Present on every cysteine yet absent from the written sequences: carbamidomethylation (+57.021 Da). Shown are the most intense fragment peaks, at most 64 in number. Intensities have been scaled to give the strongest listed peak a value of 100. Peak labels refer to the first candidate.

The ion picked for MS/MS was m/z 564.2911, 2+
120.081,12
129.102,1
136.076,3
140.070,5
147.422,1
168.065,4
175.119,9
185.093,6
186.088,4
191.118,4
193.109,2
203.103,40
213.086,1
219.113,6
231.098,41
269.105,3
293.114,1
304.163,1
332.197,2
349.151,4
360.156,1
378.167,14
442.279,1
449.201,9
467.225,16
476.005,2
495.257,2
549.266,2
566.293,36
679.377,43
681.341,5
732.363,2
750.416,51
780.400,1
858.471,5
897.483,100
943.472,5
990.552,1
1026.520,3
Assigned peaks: 120.08 (imm F), 136.08 (imm Y), 175.12 (y1), 191.12 (int. FA-28), 203.10 (a2), 213.09 (b2-18), 219.11 (int. FA), 231.10 (b2), 293.11 (int. YE), 304.16 (y2), 332.20 (int. FAI), 360.16 (b3-18), 378.17 (b3), 449.20 (b4), 467.23 (y3), 549.27 (y4-17), 566.29 (y4), 679.38 (y5), 750.42 (y6), 897.48 (y7), 1026.52 (y8)
Match: TEFAIVYER [0.99]
PTMs: none | Molecular formula: C52H78N12O16 | Backbone bonds with an ion: 8 of 8 | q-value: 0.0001 | Protein match: Helicase SKI2W (LOC113499093, A0A7E5W3N4) | Position in protein: 1022-1030 | Organism: Trichoplusia ni | Neutral mass: 1126.568 Da

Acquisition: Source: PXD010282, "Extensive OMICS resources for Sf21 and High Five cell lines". Species in the dataset: Spodoptera frugiperda and Trichoplusia ni. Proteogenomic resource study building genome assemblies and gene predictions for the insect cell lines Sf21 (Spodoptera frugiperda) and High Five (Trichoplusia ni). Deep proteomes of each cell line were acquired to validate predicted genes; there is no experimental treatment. The sample: strain: High Five; material: cells; extract: tryptic peptides, high pH reversed-phase prefractionated; method: MaxQuant Andromeda peak list, HCD FTMS. Cleaved with trypsin. Fragments with a clear isotope pattern were recalculated as singly charged ions.